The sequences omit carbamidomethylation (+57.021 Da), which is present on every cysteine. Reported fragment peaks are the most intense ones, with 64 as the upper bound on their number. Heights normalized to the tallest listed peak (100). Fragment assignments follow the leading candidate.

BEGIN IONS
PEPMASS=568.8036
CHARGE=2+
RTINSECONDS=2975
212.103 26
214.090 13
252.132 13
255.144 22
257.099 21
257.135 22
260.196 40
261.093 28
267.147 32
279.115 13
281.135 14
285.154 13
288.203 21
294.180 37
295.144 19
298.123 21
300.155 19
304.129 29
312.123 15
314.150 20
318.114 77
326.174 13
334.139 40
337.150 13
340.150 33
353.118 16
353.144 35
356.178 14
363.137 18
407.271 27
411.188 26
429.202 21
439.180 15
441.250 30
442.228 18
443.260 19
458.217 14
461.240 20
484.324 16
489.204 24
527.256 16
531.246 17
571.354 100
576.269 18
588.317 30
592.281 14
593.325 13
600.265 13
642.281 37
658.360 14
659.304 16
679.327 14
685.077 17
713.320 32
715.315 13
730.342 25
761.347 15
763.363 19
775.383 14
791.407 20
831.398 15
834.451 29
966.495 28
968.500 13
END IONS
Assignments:
260.196 → y2
593.325 → y5
966.495 → y8
659.304 → b5
730.342 → b6
527.256 → b4-17
642.281 → b5-17
713.320 → b6-17
Best match: (+42.01)-KMELDAFLK
Confidence in the match: fair
Other contenders: K(+42.01)MELDAFLK, speculative
The peaks do not settle the modification site.
Source protein: ATP synthase subunit alpha, mitochondrial (ATPA, P92549); Organism: Arabidopsis thaliana; Measured neutral mass: 1135.593 Da

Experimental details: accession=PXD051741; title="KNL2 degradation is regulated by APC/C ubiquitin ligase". Origin (species): Arabidopsis thaliana. Sample conditions: extract: IgG bead affinity purification, in-gel tryptic digest. Digestion: trypsin. Analysis was carried out on maXis.